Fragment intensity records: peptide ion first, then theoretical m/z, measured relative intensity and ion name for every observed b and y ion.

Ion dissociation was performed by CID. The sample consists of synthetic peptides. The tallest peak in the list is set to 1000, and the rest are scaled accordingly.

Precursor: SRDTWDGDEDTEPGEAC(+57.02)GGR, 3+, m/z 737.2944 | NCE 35
289.162: 20 [y_3],
402.177: 770 [y_8^2],
449.193: 90 [y_4],
466.698: 40 [y_9^2],
517.222: 30 [y_10^2],
520.230: 130 [y_5],
531.710: 20 [b_9^2],
574.735: 10 [y_11^2],
589.223: 40 [b_10^2],
639.257: 90 [y_12^2],
646.294: 40 [b_5],
649.272: 50 [y_6],
704.268: 910 [b_12^2],
706.294: 110 [y_7],
725.281: 90 [y_14^2],
752.795: 10 [b_13^2],
761.321: 30 [b_6],
781.305: 30 [b_14^2],
782.794: 20 [y_15^2],
803.346: 1000 [y_8],
845.827: 120 [b_15^2],
881.345: 70 [b_16^2],
932.389: 70 [y_9],
933.370: 40 [b_8],
961.361: 40 [b_17^2],
1018.382: 20 [b_19^2],
1033.437: 20 [y_10],
1062.412: 30 [b_9],
1177.439: 30 [b_10],
1278.487: 30 [b_11],
1407.530: 250 [b_12]

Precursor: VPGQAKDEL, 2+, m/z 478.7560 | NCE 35
197.128: 40 [b_2],
348.687: 10 [b_7^2],
382.208: 30 [b_4],
413.209: 80 [b_8^2],
429.222: 1000 [y_8^2],
453.246: 20 [b_5],
504.266: 20 [y_4],
575.304: 70 [y_5],
581.341: 20 [b_6],
696.367: 20 [b_7],
703.362: 20 [y_6],
760.384: 170 [y_7],
825.410: 30 [b_8],
857.436: 70 [y_8]

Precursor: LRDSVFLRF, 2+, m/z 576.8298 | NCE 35
166.086: 39 [y_1],
270.192: 78 [b_2],
322.187: 39 [y_2],
384.724: 59 [y_6^2],
385.219: 118 [b_3],
416.240: 59 [b_7^2],
435.271: 78 [y_3],
442.237: 39 [y_7^2],
472.251: 137 [b_4],
494.290: 1000 [b_8^2],
520.288: 177 [y_8^2],
582.340: 39 [y_4],
681.408: 39 [y_5],
718.388: 177 [b_6],
768.440: 255 [y_6],
831.472: 177 [b_7],
883.467: 255 [y_7],
987.573: 59 [b_8]